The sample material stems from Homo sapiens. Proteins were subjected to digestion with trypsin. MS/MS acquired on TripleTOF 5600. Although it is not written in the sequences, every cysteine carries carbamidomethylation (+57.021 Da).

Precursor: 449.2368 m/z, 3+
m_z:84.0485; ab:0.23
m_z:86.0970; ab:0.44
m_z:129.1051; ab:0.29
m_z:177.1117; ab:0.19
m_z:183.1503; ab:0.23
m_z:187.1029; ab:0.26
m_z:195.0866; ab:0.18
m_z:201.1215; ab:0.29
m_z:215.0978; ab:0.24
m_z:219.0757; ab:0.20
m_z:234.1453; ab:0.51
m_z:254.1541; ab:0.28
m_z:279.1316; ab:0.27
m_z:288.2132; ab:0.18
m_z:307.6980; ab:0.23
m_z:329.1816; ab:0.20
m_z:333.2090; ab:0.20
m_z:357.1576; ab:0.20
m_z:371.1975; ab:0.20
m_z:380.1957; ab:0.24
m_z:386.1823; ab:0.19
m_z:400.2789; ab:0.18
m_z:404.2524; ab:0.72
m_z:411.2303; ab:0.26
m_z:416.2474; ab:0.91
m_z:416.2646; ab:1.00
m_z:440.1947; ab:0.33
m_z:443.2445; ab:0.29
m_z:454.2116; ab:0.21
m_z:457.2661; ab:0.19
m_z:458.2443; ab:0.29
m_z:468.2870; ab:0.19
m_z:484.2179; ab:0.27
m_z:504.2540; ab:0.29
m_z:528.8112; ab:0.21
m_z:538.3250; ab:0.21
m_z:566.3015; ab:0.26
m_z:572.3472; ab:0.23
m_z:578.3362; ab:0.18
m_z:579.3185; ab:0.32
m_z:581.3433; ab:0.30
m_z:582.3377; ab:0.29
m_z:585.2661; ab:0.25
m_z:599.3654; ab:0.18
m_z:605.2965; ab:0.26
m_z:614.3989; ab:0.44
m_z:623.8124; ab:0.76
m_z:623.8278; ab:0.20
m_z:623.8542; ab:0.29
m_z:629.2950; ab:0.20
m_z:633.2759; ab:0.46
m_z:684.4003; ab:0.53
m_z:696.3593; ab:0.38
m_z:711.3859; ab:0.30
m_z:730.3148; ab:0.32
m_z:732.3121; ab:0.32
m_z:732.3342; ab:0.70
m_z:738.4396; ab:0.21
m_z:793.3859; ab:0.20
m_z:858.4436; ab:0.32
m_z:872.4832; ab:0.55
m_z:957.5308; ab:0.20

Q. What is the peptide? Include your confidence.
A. VDMKEEPLAVSK
Match confidence: secure, 99%

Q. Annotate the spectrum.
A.
- 86.10: imm(L/I)
- 234.15: y2
- 307.70: y6(2+)
- 333.21: y3
- 404.25: y4
- 443.24: prec-H2O(3+)
- 468.29: internal PLAVS
- 566.30: y10(2+)
- 585.27: b5-H2O
- 614.40: y6
- 623.83: y11(2+)
- 732.33: b6
- 872.48: y8

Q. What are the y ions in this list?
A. y2, y3, y4, y6, y8, y10 and y11.